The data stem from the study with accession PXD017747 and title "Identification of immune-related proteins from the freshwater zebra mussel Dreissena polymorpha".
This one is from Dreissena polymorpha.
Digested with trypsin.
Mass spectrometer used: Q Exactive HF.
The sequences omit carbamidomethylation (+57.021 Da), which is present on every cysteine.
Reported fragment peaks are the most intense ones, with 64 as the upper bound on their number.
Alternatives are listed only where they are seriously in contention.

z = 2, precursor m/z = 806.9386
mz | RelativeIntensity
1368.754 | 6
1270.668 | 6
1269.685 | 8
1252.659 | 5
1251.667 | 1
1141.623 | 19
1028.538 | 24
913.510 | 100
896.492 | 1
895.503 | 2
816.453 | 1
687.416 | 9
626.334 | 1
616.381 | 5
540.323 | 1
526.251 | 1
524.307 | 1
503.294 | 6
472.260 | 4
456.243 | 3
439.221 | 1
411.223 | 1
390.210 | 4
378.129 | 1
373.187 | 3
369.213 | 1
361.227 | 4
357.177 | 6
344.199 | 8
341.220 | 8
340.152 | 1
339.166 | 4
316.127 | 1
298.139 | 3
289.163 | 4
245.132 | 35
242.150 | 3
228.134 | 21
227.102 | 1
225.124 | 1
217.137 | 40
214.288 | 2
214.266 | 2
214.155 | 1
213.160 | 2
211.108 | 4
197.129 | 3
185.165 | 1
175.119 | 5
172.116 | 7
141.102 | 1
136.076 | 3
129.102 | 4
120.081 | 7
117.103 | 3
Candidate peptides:
1) MIVQLDPEAILTGGR (0.99)
Theoretical neutral mass: 1611.8654 Da
Mass error: -1.7 ppm
Cleavages seen: 12 of 14
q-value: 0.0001
Protein: Chitin-binding type-2 domain-containing protein (DPMN_064731, A0A9D4CE42)
Residues: 34-48
Protein's organism: Dreissena polymorpha
Observed mass: 1611.863 Da
Peak annotations:
* 175.119 = y1
* 289.163 = y3
* 390.210 = y4
* 503.294 = y5
* 616.381 = y6
* 687.416 = y7
* 816.453 = y8
* 913.510 = y9
* 1028.538 = y10
* 1141.623 = y11
* 1269.685 = y12
* 1368.754 = y13
* 245.132 = b2
* 344.199 = b3
* 472.260 = b4
* 373.187 = y4-NH3
* 895.503 = y9-H2O
* 896.492 = y9-NH3
* 1251.667 = y12-H2O
* 1252.659 = y12-NH3
* 626.334 = y12-H2O++
* 217.137 = a2
* 185.165 = internal IV-CO
* 213.160 = internal IV
* 214.155 = internal QL-CO
* 227.102 = internal PE
* 228.134 = internal VQ
* 242.150 = internal QL
* 298.139 = internal PEA
* 341.220 = internal IVQ
* 357.177 = internal QLD
* 411.223 = internal PEAI
* 456.243 = internal VQLD
* 524.307 = internal PEAIL